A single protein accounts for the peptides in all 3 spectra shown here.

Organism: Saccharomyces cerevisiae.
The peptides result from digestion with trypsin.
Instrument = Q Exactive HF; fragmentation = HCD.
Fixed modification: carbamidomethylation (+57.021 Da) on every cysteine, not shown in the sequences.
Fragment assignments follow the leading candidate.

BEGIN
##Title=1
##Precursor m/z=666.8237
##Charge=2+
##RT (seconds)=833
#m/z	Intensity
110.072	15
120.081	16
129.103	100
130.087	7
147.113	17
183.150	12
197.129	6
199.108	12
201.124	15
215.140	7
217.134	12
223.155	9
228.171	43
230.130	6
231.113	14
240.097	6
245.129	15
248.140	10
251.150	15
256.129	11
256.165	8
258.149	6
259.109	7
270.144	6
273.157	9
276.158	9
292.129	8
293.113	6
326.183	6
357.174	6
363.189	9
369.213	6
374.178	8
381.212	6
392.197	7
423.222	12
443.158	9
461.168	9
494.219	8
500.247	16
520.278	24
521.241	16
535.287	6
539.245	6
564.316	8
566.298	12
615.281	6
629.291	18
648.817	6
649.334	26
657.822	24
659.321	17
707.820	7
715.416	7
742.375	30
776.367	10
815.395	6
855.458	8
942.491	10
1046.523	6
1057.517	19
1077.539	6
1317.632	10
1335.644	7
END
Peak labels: Imm-H (110.072), Imm-F (120.081), y1-H2O (129.103), y1-NH3 (130.087), y1 (147.113), a2 (248.140), b2-NH3 (259.109), y2 (276.158), y3 (363.189), b4-NH3 (461.168), y4 (500.247), y5 (629.291), prec-H2O++ (657.822), y6 (742.375), b7-H2O (815.395), y7 (855.458), y8 (942.491), y9 (1057.517)
Possible identities:
1) QFDSIIEHSEK [99%]

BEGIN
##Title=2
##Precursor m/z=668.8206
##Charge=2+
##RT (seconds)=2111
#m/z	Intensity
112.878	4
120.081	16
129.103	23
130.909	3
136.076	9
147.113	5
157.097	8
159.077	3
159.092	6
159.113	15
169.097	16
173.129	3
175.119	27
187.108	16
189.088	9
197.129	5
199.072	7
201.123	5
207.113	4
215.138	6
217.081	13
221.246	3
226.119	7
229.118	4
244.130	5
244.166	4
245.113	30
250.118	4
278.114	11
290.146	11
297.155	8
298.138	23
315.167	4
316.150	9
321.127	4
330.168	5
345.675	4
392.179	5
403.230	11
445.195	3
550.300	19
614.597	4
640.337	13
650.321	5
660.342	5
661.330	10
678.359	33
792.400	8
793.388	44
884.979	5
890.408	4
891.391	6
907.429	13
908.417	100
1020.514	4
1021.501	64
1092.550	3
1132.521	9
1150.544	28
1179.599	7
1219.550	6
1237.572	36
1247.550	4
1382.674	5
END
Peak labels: Imm-F (120.081), a2 (159.113), b2-H2O (169.097), y1 (175.119), b2 (187.108), int(SE-CO) (189.088), int(SE-H2O) (199.072), int(LD-CO) (201.123), int(SE) (217.081), int(LD) (229.118), y2 (290.146), b3-H2O (298.138), b3 (316.150), int(SEL) (330.168), y3 (403.230), int(SELD) (445.195), y4 (550.300), y5-H2O (660.342), y5-NH3 (661.330), y5 (678.359), y6 (793.388), y7-H2O (890.408), y7-NH3 (891.391), y7 (908.417), y8 (1021.501), y9-H2O (1132.521), y9 (1150.544), y10-H2O (1219.550), y10 (1237.572)
Possible identities:
1) VSELDDQFIDR [99%]

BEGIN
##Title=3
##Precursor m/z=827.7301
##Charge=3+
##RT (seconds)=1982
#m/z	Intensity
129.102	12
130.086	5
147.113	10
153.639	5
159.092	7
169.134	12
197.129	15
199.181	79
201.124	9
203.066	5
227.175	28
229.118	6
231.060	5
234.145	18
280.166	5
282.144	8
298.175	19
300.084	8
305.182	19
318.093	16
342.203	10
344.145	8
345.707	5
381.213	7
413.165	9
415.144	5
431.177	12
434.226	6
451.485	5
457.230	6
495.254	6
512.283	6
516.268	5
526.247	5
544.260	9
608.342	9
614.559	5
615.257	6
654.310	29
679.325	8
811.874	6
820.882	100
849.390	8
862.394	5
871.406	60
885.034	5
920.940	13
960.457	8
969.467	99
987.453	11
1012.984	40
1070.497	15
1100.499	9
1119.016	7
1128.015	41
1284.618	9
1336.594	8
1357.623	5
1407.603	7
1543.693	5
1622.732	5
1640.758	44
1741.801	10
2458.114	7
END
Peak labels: y1-H2O (129.102), y1-NH3 (130.086), y1 (147.113), int(PV-CO) (169.134), int(PV) (197.129), a2 (199.181), int(VT) (201.124), int(DS) (203.066), b2 (227.175), int(LD) (229.118), int(DD) (231.060), y2 (234.145), int(PVT-H2O) (280.166), int(PVT) (298.175), int(DDS-H2O) (300.084), y3 (305.182), int(DDS) (318.093), b3 (342.203), int(LDD) (344.145), int(DDSP) (415.144), int(LDDS) (431.177), y4 (434.226), b4 (457.230), a5 (516.268), b5-H2O (526.247), b5 (544.260), y6 (654.310), y12++ (679.325), y15-H2O++ (811.874), y15++ (820.882), y16-H2O++ (862.394), y16++ (871.406), y17++ (920.940), y18-H2O++ (960.457), y18++ (969.467), y19++ (1012.984), y20++ (1070.497), y10 (1100.499), y21++ (1128.015), y14 (1543.693), y15 (1640.758), y16 (1741.801)
Possible identities:
1) LLDDSPVTPGETRPAYDGYEASK [99%]

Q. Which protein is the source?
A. Sphingolipid long chain base-responsive protein PIL1 (PIL1, P53252).

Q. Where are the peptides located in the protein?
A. VSELDDQFIDR (111-121), QFDSIIEHSEK (202-212), LLDDSPVTPGETRPAYDGYEASK (226-248).

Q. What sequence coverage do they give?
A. covered=45; length=339 residues; coverage=13%